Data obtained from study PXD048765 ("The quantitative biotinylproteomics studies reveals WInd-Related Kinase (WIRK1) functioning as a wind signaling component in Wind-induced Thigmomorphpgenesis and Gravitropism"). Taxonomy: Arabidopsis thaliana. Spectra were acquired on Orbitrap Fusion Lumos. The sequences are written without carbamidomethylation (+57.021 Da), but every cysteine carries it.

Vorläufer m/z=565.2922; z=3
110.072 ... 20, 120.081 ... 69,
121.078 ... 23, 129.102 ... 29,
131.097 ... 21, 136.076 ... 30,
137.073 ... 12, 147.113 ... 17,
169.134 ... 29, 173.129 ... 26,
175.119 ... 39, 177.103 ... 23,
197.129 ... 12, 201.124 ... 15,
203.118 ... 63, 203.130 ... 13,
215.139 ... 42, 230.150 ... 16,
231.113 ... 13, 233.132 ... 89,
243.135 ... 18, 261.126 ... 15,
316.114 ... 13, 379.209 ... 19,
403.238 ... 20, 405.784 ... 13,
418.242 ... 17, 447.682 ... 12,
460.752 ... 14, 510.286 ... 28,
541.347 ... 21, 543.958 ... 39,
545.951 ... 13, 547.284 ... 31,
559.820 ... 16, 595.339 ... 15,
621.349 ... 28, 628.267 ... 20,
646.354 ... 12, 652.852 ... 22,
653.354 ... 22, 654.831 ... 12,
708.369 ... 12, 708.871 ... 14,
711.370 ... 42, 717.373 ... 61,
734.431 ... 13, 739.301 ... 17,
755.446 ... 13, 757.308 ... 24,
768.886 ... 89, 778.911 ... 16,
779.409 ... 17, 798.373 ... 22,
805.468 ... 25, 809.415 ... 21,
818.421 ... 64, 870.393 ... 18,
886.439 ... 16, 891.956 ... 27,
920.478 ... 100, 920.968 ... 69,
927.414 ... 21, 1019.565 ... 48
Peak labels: y1 +R at 175.12; y3 +GF at 379.21; y5 +NK at 621.35; y6 +L at 734.43; y7 +A at 805.47; y7^2 at 403.24; y8^2 +D at 460.75; y9 +V at 1019.57; y9^2 at 510.29; y10^2 +V at 559.82; y11^2 +A at 595.34; y12^2 +D at 652.85; y13^2 +E at 717.37; b2 +M[Oxidation]I at 261.13; y13-H2O^2 at 708.37; b2-CH4SO at 197.13; a2 at 233.13; prec-CH4SO^3 at 543.96; int EDA at 316.11; immonium F at 120.08; y12^2 13C at 653.35; y13-H2O^2 13C at 708.87
Peptide matches:
1. M[Oxidation]IEDAVVDALNKGFR - 99%
Precursor mass error: +2.5 ppm
Bonds covered: 11 of 14
Measured neutral mass: 1692.855 Da
Order not fixed by the main ion series: M1-I2, N11-K12, G13-F14